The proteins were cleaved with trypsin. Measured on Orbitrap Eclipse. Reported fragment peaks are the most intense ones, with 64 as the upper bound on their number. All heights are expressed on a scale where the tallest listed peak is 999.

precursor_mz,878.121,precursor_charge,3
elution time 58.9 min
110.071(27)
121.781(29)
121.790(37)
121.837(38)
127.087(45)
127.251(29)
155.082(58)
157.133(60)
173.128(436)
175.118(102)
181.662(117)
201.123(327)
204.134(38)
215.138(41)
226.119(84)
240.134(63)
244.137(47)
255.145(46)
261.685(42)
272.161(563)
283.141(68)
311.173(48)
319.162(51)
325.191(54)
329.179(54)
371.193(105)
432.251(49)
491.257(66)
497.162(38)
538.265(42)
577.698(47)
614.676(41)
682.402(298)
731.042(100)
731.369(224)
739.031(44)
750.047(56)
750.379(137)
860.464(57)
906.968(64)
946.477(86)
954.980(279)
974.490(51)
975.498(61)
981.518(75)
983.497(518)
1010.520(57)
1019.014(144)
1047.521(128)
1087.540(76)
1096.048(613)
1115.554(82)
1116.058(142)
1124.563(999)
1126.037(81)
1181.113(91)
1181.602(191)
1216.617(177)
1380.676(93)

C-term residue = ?
Residue: arginine (R).

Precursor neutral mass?
Applying (m/z − 1.00728) × 3 yields 2631.341 Da.

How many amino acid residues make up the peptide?
27 residues in total.

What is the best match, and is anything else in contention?
TVAIGPGAGPSSTRPSSQPSDLHSGLR
ID confidence: 99%

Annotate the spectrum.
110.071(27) [Imm-H]
121.781(29) [unassigned]
121.790(37) [unassigned]
121.837(38) [unassigned]
127.087(45) [internal GP-CO]
127.251(29) [unassigned]
155.082(58) [internal GP]
157.133(60) [unassigned]
173.128(436) [a2]
175.118(102) [y1]
181.662(117) [unassigned]
201.123(327) [b2]
204.134(38) [unassigned]
215.138(41) [unassigned]
226.119(84) [internal QP]
240.134(63) [unassigned]
244.137(47) [unassigned]
255.145(46) [unassigned]
261.685(42) [unassigned]
272.161(563) [b3]
283.141(68) [internal GPGA]
311.173(48) [unassigned]
319.162(51) [unassigned]
325.191(54) [unassigned]
329.179(54) [unassigned]
371.193(105) [unassigned]
432.251(49) [y4]
491.257(66) [y9²⁺]
497.162(38) [unassigned]
538.265(42) [unassigned]
577.698(47) [unassigned]
614.676(41) [unassigned]
682.402(298) [y6]
731.042(100) [unassigned]
731.369(224) [unassigned]
739.031(44) [unassigned]
750.047(56) [unassigned]
750.379(137) [unassigned]
860.464(57) [unassigned]
906.968(64) [unassigned]
946.477(86) [y18-NH3²⁺]
954.980(279) [y18²⁺]
974.490(51) [y19-H2O²⁺]
975.498(61) [unassigned]
981.518(75) [y9]
983.497(518) [y19²⁺]
1010.520(57) [unassigned]
1019.014(144) [y20²⁺]
1047.521(128) [y21²⁺]
1087.540(76) [y22-NH3²⁺]
1096.048(613) [y22²⁺]
1115.554(82) [y23-H2O²⁺]
1116.058(142) [y23-NH3²⁺]
1124.563(999) [y23²⁺]
1126.037(81) [unassigned]
1181.113(91) [y24²⁺]
1181.602(191) [unassigned]
1216.617(177) [y25²⁺]
1380.676(93) [y13]

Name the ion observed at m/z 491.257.
At m/z 491.257 the ion is y9²⁺, which denotes the last 9 residues (PSDLHSGLR), charge 2+.

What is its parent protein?
Anti-sigma factor antagonist (Rv1904, O07728), residues 3 to 29.

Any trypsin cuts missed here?
Count: 0.

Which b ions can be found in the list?
b2 and b3.